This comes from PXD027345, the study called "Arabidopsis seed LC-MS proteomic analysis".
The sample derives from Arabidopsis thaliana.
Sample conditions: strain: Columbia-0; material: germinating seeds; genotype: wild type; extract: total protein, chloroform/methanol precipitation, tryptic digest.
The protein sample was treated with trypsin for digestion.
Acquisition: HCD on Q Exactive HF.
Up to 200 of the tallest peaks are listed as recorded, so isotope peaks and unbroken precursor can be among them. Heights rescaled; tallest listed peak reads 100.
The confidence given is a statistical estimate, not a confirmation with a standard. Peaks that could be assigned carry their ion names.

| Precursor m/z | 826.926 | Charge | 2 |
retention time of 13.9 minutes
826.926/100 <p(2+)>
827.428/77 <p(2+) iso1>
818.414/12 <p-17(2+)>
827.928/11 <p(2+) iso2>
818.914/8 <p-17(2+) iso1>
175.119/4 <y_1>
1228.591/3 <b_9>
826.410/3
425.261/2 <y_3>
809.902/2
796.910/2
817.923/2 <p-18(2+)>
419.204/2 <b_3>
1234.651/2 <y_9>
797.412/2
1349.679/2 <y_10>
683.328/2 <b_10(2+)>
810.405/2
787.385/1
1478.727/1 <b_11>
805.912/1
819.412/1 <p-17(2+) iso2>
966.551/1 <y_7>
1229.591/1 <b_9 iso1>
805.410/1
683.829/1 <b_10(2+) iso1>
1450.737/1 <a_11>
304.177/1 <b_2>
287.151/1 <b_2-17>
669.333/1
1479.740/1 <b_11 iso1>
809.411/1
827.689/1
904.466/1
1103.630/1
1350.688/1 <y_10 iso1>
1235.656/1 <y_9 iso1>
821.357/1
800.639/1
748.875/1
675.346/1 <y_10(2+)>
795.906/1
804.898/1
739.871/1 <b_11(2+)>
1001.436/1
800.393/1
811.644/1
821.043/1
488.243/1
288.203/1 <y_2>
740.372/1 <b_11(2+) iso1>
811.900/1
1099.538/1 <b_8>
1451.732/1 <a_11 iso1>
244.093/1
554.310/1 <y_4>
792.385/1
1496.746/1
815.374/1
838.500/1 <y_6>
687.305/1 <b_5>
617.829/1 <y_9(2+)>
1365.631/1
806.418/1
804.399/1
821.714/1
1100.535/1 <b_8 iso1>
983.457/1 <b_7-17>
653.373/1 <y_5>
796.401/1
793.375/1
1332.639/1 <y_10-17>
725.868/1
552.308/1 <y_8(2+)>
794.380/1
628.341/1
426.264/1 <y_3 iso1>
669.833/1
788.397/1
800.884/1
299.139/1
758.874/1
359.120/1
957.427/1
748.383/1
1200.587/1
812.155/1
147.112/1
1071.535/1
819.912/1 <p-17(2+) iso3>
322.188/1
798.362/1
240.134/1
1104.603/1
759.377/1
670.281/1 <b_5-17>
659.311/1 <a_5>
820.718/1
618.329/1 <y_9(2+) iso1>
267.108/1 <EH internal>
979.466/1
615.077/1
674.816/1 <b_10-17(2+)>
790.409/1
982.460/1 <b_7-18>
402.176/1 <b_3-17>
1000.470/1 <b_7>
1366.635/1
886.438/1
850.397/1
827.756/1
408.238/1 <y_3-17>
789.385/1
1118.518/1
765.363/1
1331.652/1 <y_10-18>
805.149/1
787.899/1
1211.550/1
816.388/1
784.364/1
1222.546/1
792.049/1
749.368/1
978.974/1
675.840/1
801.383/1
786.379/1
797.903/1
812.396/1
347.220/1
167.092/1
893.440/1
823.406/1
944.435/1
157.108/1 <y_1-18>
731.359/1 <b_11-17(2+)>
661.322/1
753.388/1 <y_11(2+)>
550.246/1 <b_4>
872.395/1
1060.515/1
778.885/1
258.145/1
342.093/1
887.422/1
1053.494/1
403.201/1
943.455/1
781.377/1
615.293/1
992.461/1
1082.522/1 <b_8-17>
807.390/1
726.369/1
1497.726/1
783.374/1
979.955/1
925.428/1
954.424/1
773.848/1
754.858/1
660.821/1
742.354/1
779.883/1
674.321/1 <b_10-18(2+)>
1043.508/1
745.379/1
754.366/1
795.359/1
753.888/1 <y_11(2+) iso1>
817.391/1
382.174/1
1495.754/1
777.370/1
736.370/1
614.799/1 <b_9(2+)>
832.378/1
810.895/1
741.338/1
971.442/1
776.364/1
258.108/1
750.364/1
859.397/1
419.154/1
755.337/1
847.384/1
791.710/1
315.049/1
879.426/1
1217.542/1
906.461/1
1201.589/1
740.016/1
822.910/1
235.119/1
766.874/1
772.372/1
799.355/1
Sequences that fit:
- FRDMHQK[Carbamidomethyl]VEHIR (confidence 45%)
- FRDMHQK[Carbamidomethyl]VEHLR (confidence 45%)
The I/L forms fit the peaks equally well.